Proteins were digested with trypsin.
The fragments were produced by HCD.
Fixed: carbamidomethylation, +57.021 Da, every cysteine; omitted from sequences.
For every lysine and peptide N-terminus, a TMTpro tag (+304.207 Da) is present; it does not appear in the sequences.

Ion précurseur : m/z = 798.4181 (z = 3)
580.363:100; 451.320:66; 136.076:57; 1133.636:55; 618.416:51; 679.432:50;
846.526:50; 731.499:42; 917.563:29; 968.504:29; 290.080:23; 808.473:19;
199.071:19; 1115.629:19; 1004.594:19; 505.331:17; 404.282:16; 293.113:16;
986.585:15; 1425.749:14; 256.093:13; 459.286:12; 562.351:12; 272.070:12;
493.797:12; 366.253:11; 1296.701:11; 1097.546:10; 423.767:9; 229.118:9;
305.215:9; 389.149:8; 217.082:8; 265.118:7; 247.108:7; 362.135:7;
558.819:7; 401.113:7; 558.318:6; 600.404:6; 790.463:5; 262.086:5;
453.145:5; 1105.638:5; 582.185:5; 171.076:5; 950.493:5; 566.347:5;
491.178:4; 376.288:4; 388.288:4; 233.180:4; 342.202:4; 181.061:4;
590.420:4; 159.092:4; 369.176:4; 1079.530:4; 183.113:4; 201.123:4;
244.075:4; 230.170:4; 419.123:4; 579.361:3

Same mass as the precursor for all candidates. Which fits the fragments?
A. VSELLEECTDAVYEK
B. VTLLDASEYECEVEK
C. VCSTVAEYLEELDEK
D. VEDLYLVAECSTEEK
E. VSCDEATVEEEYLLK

VTLLDASEYECEVEK, choice B.

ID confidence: firm
Peak annotations: y1 = 451.320, y2 = 580.363, y3 = 679.432, y4 = 808.473, y5 = 968.504, y6 = 1097.546, b1 = 404.282, b2 = 505.331, b3 = 618.416, b4 = 731.499, b5 = 846.526, b6 = 917.563, b7 = 1004.594, b8 = 1133.636, b9 = 1296.701, b10 = 1425.749, y2-18 = 562.351, y4-18 = 790.463, y5-18 = 950.493, y6-18 = 1079.530, b3-18 = 600.404, b7-18 = 986.585, b8-18 = 1115.629, a1 = 376.288, a3 = 590.420, a8 = 1105.638, SE-18 internal = 199.071, LD-28 internal = 201.123, SE internal = 217.082, LD internal = 229.118, EC-28 internal = 262.086, EY-28 internal = 265.118, EC-18 internal = 272.070, EC internal = 290.080, EY internal = 293.113, LLD internal = 342.202, CEV internal = 389.149, ECE-18 internal = 401.113, ECE internal = 419.123, YEC internal = 453.145, EYEC internal = 582.185, immonium Y = 136.076, tag ion = 305.215